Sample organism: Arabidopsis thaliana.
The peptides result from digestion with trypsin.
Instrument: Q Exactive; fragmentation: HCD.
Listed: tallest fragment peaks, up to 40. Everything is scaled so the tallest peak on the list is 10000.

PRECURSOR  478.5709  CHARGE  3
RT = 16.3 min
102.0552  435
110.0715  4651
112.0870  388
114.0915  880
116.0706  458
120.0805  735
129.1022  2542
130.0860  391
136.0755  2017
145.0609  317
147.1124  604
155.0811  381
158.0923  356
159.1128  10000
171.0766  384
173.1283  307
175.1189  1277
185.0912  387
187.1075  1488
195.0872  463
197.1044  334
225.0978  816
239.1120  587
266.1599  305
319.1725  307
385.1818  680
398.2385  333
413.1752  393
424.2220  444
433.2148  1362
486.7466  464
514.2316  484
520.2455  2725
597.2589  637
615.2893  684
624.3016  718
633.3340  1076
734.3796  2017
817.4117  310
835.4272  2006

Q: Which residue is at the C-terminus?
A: R (arginine).

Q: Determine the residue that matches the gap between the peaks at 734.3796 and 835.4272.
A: The residue matching the gap of 101.0476 is threonine (T), residue mass 101.0477.

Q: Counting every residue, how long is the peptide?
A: 15 residues long.

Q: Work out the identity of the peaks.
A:
y1 +R	175.12
y3 +GS	319.17
y5 +GG	433.21
y6 +S	520.25
y7 +I	633.33
y8 +T	734.38
y9 +T	835.43
y10²⁺ +H	486.75
y13²⁺ +STS	624.30
b2 +SV	187.11
y1-NH3	158.09
y9-H2O	817.41
a2	159.11
internal-SG	145.06
internal-SH-CO	197.10
internal-SH	225.10
internal-HT	239.11
internal-STSH	413.18
Imm-H	110.07
Imm-R-NH3	112.09

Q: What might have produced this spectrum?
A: SVSTSHTTISGGGSR
ID confidence: confident

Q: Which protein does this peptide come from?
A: Keratin, type II cytoskeletal 1 (KRT1, P04264, Homo sapiens), residues 504 to 518.

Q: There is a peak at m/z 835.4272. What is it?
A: m/z 835.4272 corresponds to y9, i.e. the last 9 residues (TTISGGGSR), charge 1+.

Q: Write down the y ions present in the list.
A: y1, y3, y5, y6, y7, y8, y9, y10 and y13.

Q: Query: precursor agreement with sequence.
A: Since the calculated m/z is 478.5708, the error works out to +0.2 ppm.